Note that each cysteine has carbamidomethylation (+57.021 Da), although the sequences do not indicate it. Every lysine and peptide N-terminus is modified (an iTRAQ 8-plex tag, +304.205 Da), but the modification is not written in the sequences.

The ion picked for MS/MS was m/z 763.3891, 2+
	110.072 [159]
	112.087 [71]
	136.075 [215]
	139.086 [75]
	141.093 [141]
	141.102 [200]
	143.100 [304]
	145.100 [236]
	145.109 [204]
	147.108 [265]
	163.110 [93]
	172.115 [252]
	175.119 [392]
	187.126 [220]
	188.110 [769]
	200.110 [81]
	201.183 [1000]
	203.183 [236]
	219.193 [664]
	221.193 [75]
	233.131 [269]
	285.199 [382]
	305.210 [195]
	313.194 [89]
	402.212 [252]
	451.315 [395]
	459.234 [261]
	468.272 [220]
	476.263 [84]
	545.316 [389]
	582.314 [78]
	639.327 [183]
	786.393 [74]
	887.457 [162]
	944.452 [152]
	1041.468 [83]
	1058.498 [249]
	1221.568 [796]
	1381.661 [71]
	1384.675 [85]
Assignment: YNSAFYGPFR
P(correct): 0.99
Formula: C66[13C]7H100N17[15N]O18; Intensity explained: 26%; Cleavages seen: 6 of 9; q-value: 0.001; Protein: Delta-aminolevulinic acid dehydratase (PCOR1329_LOCUS72525, A0ABN9X1D5); Measured neutral mass: 1524.764 Da; Stretches of unproven order: S3-A4, G7-F9
Peak labels: 175.119 -> y1, 459.234 -> y4-NH3, 402.212 -> y3-NH3, 1058.498 -> y9, 468.272 -> b1, 136.075 -> immonium Y, 305.210 -> intact tag, 639.327 -> y5, 887.457 -> b5, 944.452 -> y8, 476.263 -> y4, 1041.468 -> y9-NH3, 582.314 -> b2, 786.393 -> y6, 112.087 -> immonium R-NH3

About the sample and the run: Biological source: Prorocentrum donghaiense. Experimental condition: material: cells; medium: K medium in filtered seawater (30 psu); itraq mix: 19, 22, 25 and 28 °C, two biological replicates each. Cleaved with trypsin. Instrument and fragmentation method: Q Exactive, HCD.